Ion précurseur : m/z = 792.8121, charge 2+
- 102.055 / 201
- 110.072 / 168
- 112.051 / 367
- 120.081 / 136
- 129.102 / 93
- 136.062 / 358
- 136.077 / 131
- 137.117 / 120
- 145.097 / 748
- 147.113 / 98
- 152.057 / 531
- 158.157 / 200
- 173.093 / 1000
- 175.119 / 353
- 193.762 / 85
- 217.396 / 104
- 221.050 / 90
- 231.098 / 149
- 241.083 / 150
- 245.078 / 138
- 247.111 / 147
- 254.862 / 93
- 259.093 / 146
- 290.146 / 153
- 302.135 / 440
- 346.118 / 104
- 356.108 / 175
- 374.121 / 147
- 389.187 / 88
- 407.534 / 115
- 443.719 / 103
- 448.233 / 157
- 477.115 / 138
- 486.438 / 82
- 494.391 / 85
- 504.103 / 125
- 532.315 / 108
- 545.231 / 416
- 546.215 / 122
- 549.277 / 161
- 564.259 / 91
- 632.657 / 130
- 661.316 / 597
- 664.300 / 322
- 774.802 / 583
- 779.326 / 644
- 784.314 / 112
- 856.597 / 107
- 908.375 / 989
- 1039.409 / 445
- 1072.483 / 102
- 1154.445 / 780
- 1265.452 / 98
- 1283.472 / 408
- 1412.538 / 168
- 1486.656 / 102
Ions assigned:
* 175.119 = y1
* 448.233 = y3
* 549.277 = y4
* 664.300 = y5
* 779.326 = y6
* 908.375 = y7
* 1039.409 = y8
* 1154.445 = y9
* 1283.472 = y10
* 1412.538 = y11
* 173.093 = b2
* 302.135 = b3
* 546.215 = b5
* 1265.452 = y10-H2O
* 145.097 = a2
* 231.098 = int(EE-CO)
* 241.083 = int(EE-H2O)
* 245.078 = int(ED)
* 259.093 = int(EE)
* 356.108 = int(EED-H2O)
* 374.121 = int(EED)
* 102.055 = imm(E)
Shortlist:
  TAEEDMEDDTSWR - almost certain, 99%
Modified residues: none | Molecular formula: C63H93N17O29S | Cleavages seen: 10 of 12 | Protein: Ubiquitin carboxyl-terminal hydrolase 7 (USP7, Q93009) | Location: 54-66 | Organism: Homo sapiens | Observed mass: 1583.610 Da | Order not fixed by the main ion series: T1-A2, S11-W12

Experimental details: The sample was obtained from Homo sapiens. For these spectra the fragmentation method was HCD.